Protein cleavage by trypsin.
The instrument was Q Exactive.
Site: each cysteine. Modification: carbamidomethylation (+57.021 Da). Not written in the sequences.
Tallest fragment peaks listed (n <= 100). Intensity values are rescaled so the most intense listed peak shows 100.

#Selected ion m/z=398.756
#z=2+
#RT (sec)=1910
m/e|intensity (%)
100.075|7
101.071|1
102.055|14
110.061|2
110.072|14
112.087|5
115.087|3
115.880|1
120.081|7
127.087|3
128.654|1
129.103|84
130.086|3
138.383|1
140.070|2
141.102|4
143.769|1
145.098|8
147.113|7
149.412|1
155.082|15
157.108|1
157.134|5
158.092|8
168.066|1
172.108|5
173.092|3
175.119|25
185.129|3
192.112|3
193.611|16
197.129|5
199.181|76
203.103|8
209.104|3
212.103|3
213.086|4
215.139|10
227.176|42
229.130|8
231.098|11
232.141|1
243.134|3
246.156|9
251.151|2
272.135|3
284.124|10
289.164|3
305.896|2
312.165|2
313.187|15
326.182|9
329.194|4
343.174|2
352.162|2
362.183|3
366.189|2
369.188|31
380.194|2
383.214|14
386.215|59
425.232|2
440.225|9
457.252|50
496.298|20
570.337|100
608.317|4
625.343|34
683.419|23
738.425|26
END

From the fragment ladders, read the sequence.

A neutral mass of 795.497 Da follows from the precursor at m/z 398.756 with charge 2+.

The y-ion series, read from the C-terminus, with a start of 19.018 (water plus a proton):
y1 175.119: +156.101 = R
y2 232.141: +57.022 = G
y3 289.164: +57.023 = G
y4 386.215: +97.051 = P
y5 457.252: +71.037 = A
y6 570.337: +113.085 = L/I
y7 683.419: +113.082 = L/I
From: last y ion; to: whole peptide (MH+); difference: 113.09 = L/I

Peptide matched to the spectrum: ILIAPGGR, computed mass 795.497 Da. The ladders do not distinguish L from I.

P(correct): 0.99
Marked peaks: y6 at 570.337, a2 at 199.181, y4 at 386.215, y5 at 457.252, b2 at 227.176, y4-NH3 at 369.188, y1 at 175.119, y7 at 683.419, y4^2+ at 193.611, int PG at 155.082, y5-NH3 at 440.225, y5^2+ at 229.130, y1-NH3 at 158.092, int IA-CO at 157.134, imm R-NH3 at 112.087, int IA at 185.129, y3 at 289.164, int PGG at 212.103, int PG-CO at 127.087, y3-NH3 at 272.135, y2 at 232.141, y1-H2O at 157.108